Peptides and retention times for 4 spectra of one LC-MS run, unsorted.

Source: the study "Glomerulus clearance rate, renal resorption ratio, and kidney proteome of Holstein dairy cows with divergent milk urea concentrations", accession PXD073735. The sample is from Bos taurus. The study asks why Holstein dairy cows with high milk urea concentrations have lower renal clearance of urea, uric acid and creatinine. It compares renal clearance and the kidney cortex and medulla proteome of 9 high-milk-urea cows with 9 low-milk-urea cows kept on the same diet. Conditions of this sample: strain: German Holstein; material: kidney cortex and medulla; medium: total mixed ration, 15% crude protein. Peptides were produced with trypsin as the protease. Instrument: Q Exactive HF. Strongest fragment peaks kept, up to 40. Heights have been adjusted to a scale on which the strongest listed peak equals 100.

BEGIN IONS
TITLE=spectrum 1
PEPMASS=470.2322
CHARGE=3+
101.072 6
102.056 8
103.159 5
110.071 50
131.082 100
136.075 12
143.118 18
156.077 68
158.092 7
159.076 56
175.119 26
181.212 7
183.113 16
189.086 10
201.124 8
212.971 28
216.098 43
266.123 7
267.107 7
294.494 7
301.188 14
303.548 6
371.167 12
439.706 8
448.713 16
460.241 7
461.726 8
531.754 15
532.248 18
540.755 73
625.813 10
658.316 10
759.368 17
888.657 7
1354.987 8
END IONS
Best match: SAGLPSHTSSISQH [near certain]
Fragment matches:
- a2, 131.082
- y10++, 540.755
- y1, 156.077
- b2, 159.076
- immonium H, 110.071
- b3, 216.098
- y10-NH3++, 532.248
- y7, 759.368
- y8++, 448.713
- int. SI-H2O, 183.113
- y10-H2O++, 531.754
- y3, 371.167
- y12++, 625.813
- int. TS, 189.086
- y6, 658.316
- y8-H2O++, 439.706
- int. SI, 201.124
- y2-NH3, 267.107
- y2-H2O, 266.123
- immonium Q, 101.072
tR = 19.6 min

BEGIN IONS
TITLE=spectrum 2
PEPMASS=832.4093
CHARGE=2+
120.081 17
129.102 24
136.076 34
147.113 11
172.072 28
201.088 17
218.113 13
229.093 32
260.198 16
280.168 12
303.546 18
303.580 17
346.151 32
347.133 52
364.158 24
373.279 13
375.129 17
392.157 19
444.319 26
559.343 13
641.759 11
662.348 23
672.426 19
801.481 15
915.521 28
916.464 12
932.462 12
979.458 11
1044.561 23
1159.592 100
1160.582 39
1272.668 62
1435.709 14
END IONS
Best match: GNGYIDENELDALLK [near certain]
Fragment matches:
- y10, 1159.592
- y11, 1272.668
- immonium Y, 136.076
- b3, 229.093
- y8, 915.521
- b2, 172.072
- y4, 444.319
- y1-H2O, 129.102
- y9, 1044.561
- b4, 392.157
- y6, 672.426
- b4-NH3, 375.129
- y2, 260.198
- y7, 801.481
- y12, 1435.709
- y5, 559.343
- y3, 373.279
- y1, 147.113
tR = 75.8 min

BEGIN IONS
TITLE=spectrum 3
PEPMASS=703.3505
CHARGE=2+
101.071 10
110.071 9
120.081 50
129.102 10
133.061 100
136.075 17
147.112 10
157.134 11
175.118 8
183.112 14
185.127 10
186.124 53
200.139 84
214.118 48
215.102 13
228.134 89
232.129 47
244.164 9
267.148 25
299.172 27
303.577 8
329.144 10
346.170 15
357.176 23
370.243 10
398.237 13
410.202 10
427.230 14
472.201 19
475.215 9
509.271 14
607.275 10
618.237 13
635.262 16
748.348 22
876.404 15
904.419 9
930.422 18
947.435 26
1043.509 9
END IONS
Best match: NLEDYLQALNVN [near certain]
Fragment matches:
- y1, 133.061
- b2, 228.134
- a2, 200.139
- y2-H2O, 214.118
- y2, 232.129
- int. ALN, 299.172
- b8, 947.435
- b3, 357.176
- b6, 748.348
- b4, 472.201
- b8-NH3, 930.422
- immonium Y, 136.075
- b5, 635.262
- y3, 346.170
- b7, 876.404
- int. QALN, 427.230
- int. ALNV, 398.237
- b5-NH3, 618.237
- y2-NH3, 215.102
- int. AL-CO, 157.134
- int. AL, 185.127
- y3-NH3, 329.144
- immonium Q, 101.071
- b9-NH3, 1043.509
tR = 82.6 min

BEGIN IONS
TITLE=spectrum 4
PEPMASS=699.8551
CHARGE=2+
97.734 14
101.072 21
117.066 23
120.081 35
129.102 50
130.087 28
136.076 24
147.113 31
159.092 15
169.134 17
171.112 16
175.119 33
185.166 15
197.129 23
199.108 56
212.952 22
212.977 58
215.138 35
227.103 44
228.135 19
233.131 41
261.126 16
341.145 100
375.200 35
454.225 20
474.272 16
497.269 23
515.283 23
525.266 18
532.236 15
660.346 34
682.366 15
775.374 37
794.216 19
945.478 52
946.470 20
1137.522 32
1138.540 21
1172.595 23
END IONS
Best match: PENLAVDWVNNK [near certain]
Fragment matches:
- b3, 341.145
- a2, 199.108
- y8, 945.478
- y1-H2O, 129.102
- b2, 227.103
- y6, 775.374
- y3, 375.200
- y5, 660.346
- y1, 147.113
- y1-NH3, 130.087
- y10, 1172.595
- a5, 497.269
- b10, 1138.540
- b4, 454.225
- int. NL, 228.135
- b5, 525.266
- y4, 474.272
- int. AV, 171.112
- immonium W, 159.092
tR = 54.6 min